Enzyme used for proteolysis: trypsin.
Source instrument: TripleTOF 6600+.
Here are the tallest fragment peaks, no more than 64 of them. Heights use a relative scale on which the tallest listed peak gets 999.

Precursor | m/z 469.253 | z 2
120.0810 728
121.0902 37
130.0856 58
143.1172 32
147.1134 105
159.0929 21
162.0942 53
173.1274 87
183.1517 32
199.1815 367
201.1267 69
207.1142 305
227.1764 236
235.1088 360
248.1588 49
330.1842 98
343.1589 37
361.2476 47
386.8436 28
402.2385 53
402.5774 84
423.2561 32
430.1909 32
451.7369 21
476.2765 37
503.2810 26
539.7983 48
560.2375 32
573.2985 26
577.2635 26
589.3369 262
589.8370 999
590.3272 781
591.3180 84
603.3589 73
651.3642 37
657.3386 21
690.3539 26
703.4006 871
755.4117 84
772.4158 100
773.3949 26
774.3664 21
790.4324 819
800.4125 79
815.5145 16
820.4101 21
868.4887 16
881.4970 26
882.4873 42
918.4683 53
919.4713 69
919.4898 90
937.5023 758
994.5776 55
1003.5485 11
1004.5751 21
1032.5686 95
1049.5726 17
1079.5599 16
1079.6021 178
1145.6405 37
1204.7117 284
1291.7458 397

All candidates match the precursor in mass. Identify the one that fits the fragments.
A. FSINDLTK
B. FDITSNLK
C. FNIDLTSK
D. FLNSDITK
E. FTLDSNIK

Answer: A, FSINDLTK. b and y ions with a match: 9 for A, 2 for B, 2 for C, 7 for D and 2 for E.

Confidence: high
Explained peaks: 120.0810 F immonium, 130.0856 y1-17, 147.1134 y1, 207.1142 a2, 235.1088 b2, 248.1588 y2, 330.1842 b3-18, 361.2476 y3, 476.2765 y4, 560.2375 b5-17, 577.2635 b5, 690.3539 b6, 703.4006 y6, 772.4158 y7-18, 773.3949 b7-18, 774.3664 b7-17, 790.4324 y7, 937.5023 precursor